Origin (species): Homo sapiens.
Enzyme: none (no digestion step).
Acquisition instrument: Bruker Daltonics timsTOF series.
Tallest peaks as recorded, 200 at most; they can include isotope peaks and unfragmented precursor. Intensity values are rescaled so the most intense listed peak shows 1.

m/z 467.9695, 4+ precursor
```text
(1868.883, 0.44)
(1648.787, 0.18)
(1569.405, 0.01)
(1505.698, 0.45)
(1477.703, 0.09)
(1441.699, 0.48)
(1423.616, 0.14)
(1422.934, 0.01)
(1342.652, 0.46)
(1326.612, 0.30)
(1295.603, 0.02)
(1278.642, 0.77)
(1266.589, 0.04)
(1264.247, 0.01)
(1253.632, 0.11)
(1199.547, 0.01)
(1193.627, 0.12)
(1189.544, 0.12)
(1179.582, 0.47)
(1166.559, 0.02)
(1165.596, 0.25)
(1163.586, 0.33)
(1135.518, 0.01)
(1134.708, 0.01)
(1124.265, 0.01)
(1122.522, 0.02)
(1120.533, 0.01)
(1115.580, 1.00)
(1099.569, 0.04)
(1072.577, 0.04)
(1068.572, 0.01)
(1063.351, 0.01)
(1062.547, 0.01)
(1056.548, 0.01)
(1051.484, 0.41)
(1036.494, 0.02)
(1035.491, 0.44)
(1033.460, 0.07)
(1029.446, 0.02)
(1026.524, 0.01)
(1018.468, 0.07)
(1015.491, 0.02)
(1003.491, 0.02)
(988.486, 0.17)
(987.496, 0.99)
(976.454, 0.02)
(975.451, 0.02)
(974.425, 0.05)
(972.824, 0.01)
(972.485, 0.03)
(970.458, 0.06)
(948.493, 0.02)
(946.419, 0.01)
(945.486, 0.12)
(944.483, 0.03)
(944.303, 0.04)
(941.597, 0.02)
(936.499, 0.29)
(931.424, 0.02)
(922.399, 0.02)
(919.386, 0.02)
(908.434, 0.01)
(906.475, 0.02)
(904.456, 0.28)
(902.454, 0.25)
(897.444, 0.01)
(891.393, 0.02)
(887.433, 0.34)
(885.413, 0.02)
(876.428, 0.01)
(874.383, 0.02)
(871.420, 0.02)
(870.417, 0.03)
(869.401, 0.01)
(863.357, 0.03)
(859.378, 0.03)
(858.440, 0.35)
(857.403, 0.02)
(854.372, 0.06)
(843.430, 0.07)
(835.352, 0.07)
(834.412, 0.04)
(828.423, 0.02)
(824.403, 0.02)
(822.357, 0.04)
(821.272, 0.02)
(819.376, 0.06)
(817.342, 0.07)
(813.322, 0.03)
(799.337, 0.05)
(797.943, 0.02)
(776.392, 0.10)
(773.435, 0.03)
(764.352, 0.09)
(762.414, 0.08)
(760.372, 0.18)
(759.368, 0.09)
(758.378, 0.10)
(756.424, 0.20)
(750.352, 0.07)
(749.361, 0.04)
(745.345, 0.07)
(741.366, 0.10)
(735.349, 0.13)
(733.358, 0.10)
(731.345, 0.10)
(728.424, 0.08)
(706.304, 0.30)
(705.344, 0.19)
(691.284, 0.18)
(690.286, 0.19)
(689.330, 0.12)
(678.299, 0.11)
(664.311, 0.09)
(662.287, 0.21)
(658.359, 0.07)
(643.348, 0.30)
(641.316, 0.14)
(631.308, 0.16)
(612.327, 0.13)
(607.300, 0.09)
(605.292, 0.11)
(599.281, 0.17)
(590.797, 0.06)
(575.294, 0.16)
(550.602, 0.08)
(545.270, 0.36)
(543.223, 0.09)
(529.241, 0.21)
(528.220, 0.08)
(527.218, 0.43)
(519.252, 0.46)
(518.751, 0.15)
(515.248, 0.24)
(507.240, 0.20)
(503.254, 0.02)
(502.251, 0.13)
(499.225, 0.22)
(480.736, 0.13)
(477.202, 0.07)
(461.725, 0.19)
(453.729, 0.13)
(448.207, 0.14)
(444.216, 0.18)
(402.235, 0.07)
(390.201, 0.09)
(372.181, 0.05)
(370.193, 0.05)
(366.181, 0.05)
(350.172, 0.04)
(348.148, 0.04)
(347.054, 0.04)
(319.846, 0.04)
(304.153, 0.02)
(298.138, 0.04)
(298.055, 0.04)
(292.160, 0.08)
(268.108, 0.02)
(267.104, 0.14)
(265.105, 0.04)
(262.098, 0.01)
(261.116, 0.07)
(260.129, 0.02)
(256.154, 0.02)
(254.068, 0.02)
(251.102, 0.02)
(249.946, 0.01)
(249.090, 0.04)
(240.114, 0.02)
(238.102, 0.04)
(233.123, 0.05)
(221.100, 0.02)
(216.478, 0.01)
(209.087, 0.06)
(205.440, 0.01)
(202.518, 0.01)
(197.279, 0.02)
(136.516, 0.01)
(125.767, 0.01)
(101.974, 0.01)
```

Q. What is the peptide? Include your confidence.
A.
1) HEPYYKM[+15.9949]QTRAGSRE (firm)

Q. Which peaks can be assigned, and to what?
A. 304.153 y2 +RE, 448.207 y4 +GS, 519.252 y5 +A, 260.129 y5++, 776.392 y7 +TR, 904.456 y8 +Q, 1051.484 y9 +M[+15.9949], 1179.582 y10 +K, 1342.652 y11 +Y, 1505.698 y12 +Y, 267.104 b2 +HE, 527.218 b4 +PY, 690.286 b5 +Y, 758.378 y7-H2O, 759.368 y7-NH3, 887.433 y8-NH3, 444.216 y8-NH3++, 987.496 y9-CH4SO, 1033.460 y9-H2O, 1115.580 y10-CH4SO, 1278.642 y11-CH4SO, 1441.699 y12-CH4SO, 857.403 y14-H2O++, 249.090 b2-H2O, 731.345 b12-NH3++, 499.225 a4, 662.287 a5, 268.108 b2 13C, 528.220 b4 13C, 988.486 y9-CH4SO 13C

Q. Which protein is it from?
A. Complement C1r subcomponent (C1R, P00736), residues 407 to 421.